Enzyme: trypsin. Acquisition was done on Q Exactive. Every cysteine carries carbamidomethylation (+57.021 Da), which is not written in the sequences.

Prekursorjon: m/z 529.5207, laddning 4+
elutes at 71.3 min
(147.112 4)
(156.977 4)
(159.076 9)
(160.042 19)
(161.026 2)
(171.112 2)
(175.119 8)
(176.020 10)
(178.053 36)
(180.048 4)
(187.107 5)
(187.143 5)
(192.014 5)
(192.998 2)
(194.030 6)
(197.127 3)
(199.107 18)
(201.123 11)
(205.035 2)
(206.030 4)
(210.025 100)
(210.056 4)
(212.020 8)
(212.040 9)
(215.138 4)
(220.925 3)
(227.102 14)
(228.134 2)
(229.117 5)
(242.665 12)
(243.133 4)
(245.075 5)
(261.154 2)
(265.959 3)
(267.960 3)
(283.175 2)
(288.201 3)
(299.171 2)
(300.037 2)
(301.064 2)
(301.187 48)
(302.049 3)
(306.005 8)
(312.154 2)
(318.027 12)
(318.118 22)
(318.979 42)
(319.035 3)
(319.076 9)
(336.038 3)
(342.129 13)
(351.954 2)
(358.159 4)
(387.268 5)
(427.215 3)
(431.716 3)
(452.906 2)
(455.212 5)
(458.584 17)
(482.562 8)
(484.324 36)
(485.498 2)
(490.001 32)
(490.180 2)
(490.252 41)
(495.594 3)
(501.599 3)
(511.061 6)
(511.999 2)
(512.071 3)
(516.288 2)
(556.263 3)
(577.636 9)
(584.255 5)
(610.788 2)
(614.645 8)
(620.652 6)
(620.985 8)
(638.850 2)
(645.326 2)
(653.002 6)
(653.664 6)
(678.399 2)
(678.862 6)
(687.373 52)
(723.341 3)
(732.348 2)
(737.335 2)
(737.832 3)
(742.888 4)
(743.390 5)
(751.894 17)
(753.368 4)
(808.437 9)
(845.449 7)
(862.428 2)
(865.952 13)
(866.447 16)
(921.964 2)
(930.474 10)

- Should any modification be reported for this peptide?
  None to report.

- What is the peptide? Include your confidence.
  SAPEDIEPGREQQGHPVIR
Estimated probability: 99%

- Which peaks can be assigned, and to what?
  159.08 b2, 175.12 y1, 228.13 a3, 242.67 y4++, 288.20 y2, 342.13 internal-PED, 358.16 internal-EDI, 387.27 y3, 455.21 internal-PEDI, 458.58 y12+++, 484.32 y4, 490.00 y17++++, 490.25 y17++++ M+1, 501.60 y13+++, 577.64 y15+++, 584.26 internal-PEDIE, 620.65 y16+++, 620.99 y16+++ M+1, 638.85 y11++, 653.00 y17+++, 678.40 y6, 678.86 y12-NH3++, 687.37 y12++, 742.89 y13-H2O++, 743.39 y13-H2O++ M+1, 751.89 y13++, 808.44 y14++, 865.95 y15++, 866.45 y15++ M+1, 921.96 y16-NH3++, 930.47 y16++